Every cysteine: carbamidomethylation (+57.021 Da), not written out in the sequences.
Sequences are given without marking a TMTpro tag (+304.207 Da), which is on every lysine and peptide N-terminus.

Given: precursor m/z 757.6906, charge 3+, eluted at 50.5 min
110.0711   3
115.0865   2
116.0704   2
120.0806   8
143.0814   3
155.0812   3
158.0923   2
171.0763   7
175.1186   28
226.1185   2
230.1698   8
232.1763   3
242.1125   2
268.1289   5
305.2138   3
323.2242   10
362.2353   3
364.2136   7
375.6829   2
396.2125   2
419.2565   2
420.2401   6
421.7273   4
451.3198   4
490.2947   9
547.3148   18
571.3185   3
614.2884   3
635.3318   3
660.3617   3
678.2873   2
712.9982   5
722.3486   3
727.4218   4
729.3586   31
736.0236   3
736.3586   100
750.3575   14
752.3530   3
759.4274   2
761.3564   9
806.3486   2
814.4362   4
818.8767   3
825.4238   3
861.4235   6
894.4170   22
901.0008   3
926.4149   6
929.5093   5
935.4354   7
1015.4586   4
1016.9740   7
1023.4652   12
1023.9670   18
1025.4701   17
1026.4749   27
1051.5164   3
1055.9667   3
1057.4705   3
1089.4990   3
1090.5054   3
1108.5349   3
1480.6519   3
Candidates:
1. DSQDAGGFGPEDRLM(+15.99)AER | very likely
Molecular formula: C87[13C]7H148N26[15N]2O35S
Calculated mass: 2270.0558 Da
Matched intensity: 53%
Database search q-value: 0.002
From protein: Plectin (PLEC, Q15149)
Peak labels: 120.0806 imm(F), 158.0923 y1-NH3, 175.1186 y1, 305.2138 intact tag, 364.2136 y6-CH4SO 2+, 396.2125 y6 2+, 420.2401 b1, 571.3185 y5-CH4SO, 635.3318 b3, 727.4218 y6-CH4SO, 729.3586 y14-CH4SO 2+, 736.3586 parent-CH4SO 3+, 750.3575 b4, 752.3530 y14-H2O 2+, 761.3564 y14 2+, 818.8767 b13 2+, 894.4170 y17-CH4SO 2+, 926.4149 y17 2+, 935.4354 b7, 1480.6519 b12

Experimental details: Sample from Homo sapiens. The proteins had been digested by trypsin. Precursors were fragmented using HCD; instrument: Orbitrap Exploris 480.